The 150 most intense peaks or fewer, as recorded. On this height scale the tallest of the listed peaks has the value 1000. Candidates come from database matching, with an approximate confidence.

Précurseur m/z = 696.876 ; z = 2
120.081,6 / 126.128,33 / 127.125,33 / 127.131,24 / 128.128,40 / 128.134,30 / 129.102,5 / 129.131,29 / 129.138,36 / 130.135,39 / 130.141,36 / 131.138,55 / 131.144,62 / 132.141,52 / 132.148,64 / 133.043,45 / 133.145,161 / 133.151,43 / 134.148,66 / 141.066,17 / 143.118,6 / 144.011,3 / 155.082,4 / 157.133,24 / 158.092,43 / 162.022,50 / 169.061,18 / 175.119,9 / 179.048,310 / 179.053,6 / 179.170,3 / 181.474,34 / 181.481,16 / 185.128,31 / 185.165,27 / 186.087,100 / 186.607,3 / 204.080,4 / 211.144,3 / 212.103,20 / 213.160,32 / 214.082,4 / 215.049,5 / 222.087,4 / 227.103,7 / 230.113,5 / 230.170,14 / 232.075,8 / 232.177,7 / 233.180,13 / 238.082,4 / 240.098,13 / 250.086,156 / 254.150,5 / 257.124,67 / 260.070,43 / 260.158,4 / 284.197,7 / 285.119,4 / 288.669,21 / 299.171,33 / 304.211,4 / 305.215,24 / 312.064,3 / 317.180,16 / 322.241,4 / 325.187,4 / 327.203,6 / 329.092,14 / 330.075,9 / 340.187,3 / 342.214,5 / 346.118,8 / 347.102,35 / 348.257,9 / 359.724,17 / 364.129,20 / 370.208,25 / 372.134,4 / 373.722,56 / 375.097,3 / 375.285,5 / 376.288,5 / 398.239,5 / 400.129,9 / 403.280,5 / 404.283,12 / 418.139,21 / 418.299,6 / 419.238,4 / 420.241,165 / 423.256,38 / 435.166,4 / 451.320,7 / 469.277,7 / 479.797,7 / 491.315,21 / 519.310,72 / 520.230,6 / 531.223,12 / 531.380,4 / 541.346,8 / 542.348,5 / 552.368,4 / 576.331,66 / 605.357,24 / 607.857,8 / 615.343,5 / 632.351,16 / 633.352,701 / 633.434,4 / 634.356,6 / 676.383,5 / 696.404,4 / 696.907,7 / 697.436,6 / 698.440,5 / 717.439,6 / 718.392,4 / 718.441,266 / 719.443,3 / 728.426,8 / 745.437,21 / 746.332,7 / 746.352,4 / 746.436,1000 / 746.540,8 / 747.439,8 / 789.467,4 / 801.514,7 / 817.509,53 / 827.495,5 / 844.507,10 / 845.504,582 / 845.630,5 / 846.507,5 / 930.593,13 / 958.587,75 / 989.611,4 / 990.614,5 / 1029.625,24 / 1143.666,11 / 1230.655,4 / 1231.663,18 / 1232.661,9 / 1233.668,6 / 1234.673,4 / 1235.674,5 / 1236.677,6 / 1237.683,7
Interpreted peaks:
| m/z | ion |
|---|---|
| 126.128 | tag reporter |
| 127.125 | tag reporter |
| 127.131 | tag reporter |
| 128.128 | tag reporter |
| 128.134 | tag reporter |
| 129.131 | tag reporter |
| 129.138 | tag reporter |
| 130.135 | tag reporter |
| 130.141 | tag reporter |
| 131.138 | tag reporter |
| 131.144 | tag reporter |
| 132.141 | tag reporter |
| 132.148 | tag reporter |
| 133.043 | immonium C(cam) |
| 133.145 | tag reporter |
| 133.151 | tag reporter |
| 134.148 | tag reporter |
| 157.133 | internal-LA-CO |
| 158.092 | internal-AN-CO |
| 179.048 | y1 |
| 185.128 | internal-LA |
| 185.165 | internal-IV-CO |
| 186.087 | internal-AN |
| 213.160 | internal-IV |
| 232.075 | y2-H2O |
| 250.086 | y2 |
| 257.124 | internal-ANA |
| 284.197 | internal-VLA |
| 299.171 | internal-LAN |
| 305.215 | whole tag |
| 327.203 | internal-VGGI |
| 346.118 | y3-H2O |
| 347.102 | y3-NH3 |
| 364.129 | y3 |
| 370.208 | internal-LANA |
| 398.239 | internal-VLAN |
| 418.139 | y4-NH3 |
| 420.241 | b1 |
| 435.166 | y4 |
| 491.315 | a2 |
| 519.310 | b2 |
| 531.223 | y5-NH3 |
| 576.331 | b3 |
| 605.357 | a4 |
| 615.343 | b4-H2O |
| 633.352 | b4 |
| 634.356 | b4 isotope |
| 718.441 | a5 |
| 719.443 | a5 isotope |
| 728.426 | b5-H2O |
| 746.436 | b5 |
| 747.439 | b5 isotope |
| 817.509 | a6 |
| 827.495 | b6-H2O |
| 845.504 | b6 |
| 846.507 | b6 isotope |
| 930.593 | a7 |
| 958.587 | b7 |
| 1029.625 | b8 |
| 1143.666 | b9 |
Plausible peptides: {"(tmtpro)-DVGGIVLANAC(cam)": 0.99}
PTMs: a TMTpro tag on the N-terminus and carbamidomethylation on C11
Molecular formula: C53[13C]7H102N14[15N]2O19S
Monoisotopic mass: 1391.7403 Da
Share of listed intensity explained: 85%
Protein's organism: Mus musculus
Stretches of unproven order: none

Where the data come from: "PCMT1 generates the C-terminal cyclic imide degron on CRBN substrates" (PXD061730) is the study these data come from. The study's record names Homo sapiens and Mus musculus. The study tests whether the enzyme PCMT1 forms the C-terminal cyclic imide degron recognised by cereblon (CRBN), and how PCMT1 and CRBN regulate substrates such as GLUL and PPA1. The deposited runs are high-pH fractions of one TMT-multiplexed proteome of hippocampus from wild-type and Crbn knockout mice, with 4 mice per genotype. Sample conditions: run type: fraction series; material: hippocampus; tmt channels: wild type and Crbn knockout mice (4 each); fraction: 14. The digest was prepared with trypsin. Precursors were fragmented using HCD; instrument: Orbitrap Eclipse.